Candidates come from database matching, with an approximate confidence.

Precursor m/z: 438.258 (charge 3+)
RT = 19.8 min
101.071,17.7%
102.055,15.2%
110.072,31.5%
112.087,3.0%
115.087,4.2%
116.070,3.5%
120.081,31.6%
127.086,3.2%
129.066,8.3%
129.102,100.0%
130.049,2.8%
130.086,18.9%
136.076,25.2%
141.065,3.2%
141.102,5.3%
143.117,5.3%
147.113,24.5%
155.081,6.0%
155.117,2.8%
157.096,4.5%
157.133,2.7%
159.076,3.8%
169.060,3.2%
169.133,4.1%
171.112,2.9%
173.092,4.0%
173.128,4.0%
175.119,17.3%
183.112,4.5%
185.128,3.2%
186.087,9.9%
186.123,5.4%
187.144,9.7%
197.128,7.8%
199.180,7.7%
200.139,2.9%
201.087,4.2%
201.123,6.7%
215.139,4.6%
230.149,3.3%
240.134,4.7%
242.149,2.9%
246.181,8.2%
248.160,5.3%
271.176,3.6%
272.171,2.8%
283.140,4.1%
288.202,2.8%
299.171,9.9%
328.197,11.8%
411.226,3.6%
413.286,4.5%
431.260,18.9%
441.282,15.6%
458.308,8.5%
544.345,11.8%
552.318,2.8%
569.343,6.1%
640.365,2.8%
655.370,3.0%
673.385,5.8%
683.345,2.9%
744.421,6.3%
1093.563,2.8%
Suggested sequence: KAAGLQAEIGQVK
Estimated confidence: 99%
Molecular formula: C57H101N17O18; Bonds covered: 10 of 12; Source protein: ELKS/Rab6-interacting/CAST family member 1 (ERC1, Q8IUD2); Location: 460-472; Taxon: Homo sapiens; Stretches of unproven order: K1-A2, G10-Q11
Identified fragments: 101.07 (imm. Q) | 102.06 (imm. E) | 127.09 (b3-H2O++) | 129.10 (y1-H2O) | 130.09 (y1-NH3) | 147.11 (y1) | 183.11 (b2-NH3) | 200.14 (b2) | 242.15 (internal-AGL) | 246.18 (y2) | 271.18 (b3) | 299.17 (internal-GLQ) | 328.20 (b4) | 413.29 (a5) | 431.26 (y4) | 441.28 (b5) | 544.35 (y5) | 552.32 (b6-NH3) | 569.34 (b6) | 655.37 (y6-H2O) | 673.39 (y6) | 744.42 (y7)

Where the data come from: Taxonomy: Homo sapiens. Sample conditions: strain: HUVEC (primary human umbilical vein endothelial cells); material: endothelial cells; treatment: interleukin 1-beta; extract: nuclear protein fraction; method: label-free DDA, Q Exactive. Protein digestion was performed with trypsin. The data were collected using HCD fragmentation.